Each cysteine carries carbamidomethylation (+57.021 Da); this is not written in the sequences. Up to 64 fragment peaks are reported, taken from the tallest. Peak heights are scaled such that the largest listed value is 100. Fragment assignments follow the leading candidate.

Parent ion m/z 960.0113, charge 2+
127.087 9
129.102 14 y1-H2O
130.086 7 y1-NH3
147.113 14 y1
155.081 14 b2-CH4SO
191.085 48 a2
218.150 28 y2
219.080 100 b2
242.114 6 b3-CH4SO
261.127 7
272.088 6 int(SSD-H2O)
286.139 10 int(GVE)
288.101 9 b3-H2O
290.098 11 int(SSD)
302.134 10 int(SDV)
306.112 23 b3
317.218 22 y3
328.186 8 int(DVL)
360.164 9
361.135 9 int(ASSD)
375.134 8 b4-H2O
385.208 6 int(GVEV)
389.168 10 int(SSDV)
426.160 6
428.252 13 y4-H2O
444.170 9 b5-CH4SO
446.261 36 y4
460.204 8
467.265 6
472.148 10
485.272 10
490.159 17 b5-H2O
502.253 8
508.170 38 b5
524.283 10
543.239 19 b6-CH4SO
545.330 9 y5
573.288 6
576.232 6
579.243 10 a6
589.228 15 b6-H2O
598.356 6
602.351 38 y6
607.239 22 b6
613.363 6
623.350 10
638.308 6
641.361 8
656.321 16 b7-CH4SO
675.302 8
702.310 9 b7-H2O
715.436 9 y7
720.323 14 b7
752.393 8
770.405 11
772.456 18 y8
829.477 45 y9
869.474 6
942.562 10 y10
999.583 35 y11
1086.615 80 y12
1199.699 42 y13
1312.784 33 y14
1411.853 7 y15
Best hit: M[Oxidation]ASSDVLISGLGGLGVEVAK, probability 99%
Monoisotopic mass: 1918.0081 Da; Matched intensity: 85%; Cleavages seen: 17 of 19; Observed mass: 1918.008 Da

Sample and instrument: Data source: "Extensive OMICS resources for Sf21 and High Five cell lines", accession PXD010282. Organisms in this study: Spodoptera frugiperda and Trichoplusia ni. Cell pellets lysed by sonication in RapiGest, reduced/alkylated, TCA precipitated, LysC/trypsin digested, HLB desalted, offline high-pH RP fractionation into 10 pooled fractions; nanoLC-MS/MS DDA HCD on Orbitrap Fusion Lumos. Conditions of this sample: strain: Sf21; material: cells; extract: tryptic peptides, high pH reversed-phase prefractionated; method: MaxQuant Andromeda peak list, HCD FTMS. Cleaved with trypsin. The peak lists were processed by MaxQuant, which moves fragments of known charge to their 1+ m/z.